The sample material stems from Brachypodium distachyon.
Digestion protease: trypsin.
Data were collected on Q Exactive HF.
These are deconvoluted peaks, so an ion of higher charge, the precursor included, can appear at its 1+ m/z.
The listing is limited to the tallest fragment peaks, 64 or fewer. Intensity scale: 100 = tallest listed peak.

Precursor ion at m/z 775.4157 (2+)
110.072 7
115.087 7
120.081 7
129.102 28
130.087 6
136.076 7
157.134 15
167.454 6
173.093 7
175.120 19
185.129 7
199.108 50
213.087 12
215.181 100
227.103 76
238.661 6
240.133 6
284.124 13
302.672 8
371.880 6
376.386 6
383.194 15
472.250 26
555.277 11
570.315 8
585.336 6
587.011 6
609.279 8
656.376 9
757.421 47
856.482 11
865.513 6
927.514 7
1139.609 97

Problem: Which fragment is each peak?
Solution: 175.120: y1 | 472.250: y4 | 585.336: y5 | 656.376: y6 | 757.421: y7 | 856.482: y8 | 927.514: y9 | 1139.609: y11 | 570.315: y11²⁺ | 185.129: b2 | 157.134: a2 | 284.124: internal PDA | 383.194: internal PDAV | 555.277: internal PDAVTA

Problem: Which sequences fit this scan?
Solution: ALPEPDAVTALPAER, very high

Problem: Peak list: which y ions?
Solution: y1, y4, y5, y6, y7, y8, y9 and y11.

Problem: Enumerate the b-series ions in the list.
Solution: b2.

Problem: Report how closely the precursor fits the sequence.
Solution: Against the calculated m/z of 775.4147, the error is +1.3 ppm.

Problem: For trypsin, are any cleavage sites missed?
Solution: None present.